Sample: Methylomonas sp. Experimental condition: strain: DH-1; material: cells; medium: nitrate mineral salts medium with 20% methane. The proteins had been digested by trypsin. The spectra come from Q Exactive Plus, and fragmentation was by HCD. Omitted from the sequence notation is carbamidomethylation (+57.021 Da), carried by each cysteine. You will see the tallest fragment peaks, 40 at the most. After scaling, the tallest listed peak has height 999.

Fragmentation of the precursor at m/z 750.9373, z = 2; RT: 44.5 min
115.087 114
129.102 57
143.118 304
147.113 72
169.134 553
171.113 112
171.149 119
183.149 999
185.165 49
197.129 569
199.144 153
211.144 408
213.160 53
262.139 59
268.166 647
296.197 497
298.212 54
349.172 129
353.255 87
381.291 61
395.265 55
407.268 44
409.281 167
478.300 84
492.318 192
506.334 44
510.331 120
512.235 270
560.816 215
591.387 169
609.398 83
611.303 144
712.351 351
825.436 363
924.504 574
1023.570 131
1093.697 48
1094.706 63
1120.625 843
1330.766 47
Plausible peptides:
- GLPLPVVITVYSDK (99%)
Monoisotopic mass: 1499.8599 Da
Precursor error: +0.1 ppm
Matched intensity: 91%
Bonds covered: 12 of 13
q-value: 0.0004
Order not fixed by the main ion series: G1-L2
Identified fragments: y1 (147.113), y2 (262.139), y3 (349.172), y4 (512.235), y5 (611.303), y6 (712.351), y7 (825.436), y8 (924.504), y9 (1023.570), y10 (1120.625), y10^2 (560.816), y12 (1330.766), b2 (171.113), b3 (268.166), b5 (478.300), y1-18 (129.102), a2 (143.118), int(PV-28) (169.134), int(VV-28) (171.149), int(LP-28) (183.149), int(VI-28) (185.165), int(PV) (197.129), int(VV) (199.144), int(LP) (211.144), int(VI) (213.160), int(PVV) (296.197), int(PLPV) (407.268), int(LPVV) (409.281), int(PLPVV) (506.334), int(PVVIT) (510.331), int(PVVITV) (609.398)